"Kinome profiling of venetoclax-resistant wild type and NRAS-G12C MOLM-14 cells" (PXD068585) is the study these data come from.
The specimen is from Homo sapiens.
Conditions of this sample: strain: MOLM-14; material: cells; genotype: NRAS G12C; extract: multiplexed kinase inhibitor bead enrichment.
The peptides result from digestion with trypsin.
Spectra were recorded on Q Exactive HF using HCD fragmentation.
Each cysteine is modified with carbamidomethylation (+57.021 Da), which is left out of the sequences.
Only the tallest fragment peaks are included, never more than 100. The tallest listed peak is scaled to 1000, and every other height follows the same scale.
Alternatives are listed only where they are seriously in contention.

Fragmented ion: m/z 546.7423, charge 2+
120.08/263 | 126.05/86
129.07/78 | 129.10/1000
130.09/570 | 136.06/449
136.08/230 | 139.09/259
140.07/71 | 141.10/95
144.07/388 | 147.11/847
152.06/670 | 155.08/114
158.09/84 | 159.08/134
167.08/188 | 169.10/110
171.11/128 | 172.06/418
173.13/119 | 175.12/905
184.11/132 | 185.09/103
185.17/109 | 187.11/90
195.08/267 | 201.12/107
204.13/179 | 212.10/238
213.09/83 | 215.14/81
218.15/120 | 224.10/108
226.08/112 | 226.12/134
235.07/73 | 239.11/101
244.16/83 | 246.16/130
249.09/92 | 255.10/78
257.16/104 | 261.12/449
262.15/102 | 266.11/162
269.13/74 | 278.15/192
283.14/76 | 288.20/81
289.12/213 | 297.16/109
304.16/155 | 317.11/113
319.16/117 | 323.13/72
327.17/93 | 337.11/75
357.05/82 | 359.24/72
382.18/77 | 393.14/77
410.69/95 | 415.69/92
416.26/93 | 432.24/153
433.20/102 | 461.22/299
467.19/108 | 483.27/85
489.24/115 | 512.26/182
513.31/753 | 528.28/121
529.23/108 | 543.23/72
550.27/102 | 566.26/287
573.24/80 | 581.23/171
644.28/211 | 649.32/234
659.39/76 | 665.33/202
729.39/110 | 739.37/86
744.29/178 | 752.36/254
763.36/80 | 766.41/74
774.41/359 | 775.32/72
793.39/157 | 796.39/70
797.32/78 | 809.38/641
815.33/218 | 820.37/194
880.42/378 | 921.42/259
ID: (ac)-ETGNHYAMK (prob. 90%)
Elemental formula: C46H69N13O16S
Explained intensity: 33%
Organism: Homo sapiens
Stretches of unproven order: none
Annotation:
y1-H2O: 129.10
y1-NH3: 130.09
immonium Y: 136.08
a1: 144.07
y1: 147.11
b1: 172.06
b2-H2O: 255.10
y2-NH3: 261.12
y2: 278.15
y6++: 382.18
y7++: 410.69
y8++: 461.22
y4: 512.26
b5: 581.23
y5: 649.32
b6: 744.29
y6: 763.36
b7-H2O: 797.32
b7: 815.33
y7: 820.37
y8: 921.42